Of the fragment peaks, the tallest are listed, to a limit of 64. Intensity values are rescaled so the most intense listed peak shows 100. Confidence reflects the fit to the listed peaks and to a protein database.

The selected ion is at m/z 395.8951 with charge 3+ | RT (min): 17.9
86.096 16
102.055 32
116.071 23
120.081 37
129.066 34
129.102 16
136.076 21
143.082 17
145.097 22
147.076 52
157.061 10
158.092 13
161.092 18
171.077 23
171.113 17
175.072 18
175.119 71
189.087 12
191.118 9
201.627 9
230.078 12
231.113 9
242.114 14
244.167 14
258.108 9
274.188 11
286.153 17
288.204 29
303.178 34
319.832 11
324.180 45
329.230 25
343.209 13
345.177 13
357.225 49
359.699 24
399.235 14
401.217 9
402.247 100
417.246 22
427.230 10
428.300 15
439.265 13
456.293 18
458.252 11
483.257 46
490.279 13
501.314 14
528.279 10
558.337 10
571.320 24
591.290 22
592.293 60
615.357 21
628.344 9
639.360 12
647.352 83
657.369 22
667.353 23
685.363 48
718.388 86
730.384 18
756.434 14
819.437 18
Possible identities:
  RTVVDGGVVQR	secure, 99%
Calculated monoisotopic mass: 1184.6626 Da
Precursor mass error: +0.8 ppm
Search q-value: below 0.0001
Source protein: SAG-related sequence SRS44 (SRS44, S8EZL1)
Location: 911-921
Organism: Toxoplasma gondii
Precursor neutral mass: 1184.663 Da
Order not shown by the fragments: R1-V3
Labelled peaks: 158.092 y1-NH3 | 175.119 y1 | 201.627 y3^2 | 230.078 int(DGG) | 286.153 y2-NH3 | 303.178 y2 | 329.230 a3 | 357.225 b3 | 402.247 y3 | 428.300 a4 | 439.265 b4-NH3 | 456.293 b4 | 501.314 y4 | 558.337 y5 | 571.320 b5 | 615.357 y6 | 628.344 b6 | 657.369 a7 | 667.353 b7-H2O | 685.363 b7 | 730.384 y7

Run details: The sample comes from Toxoplasma gondii ME49. Recorded for this sample: strain: ME49; extract: in-gel tryptic digest. For digestion, trypsin was used. Acquisition was done on Orbitrap Eclipse.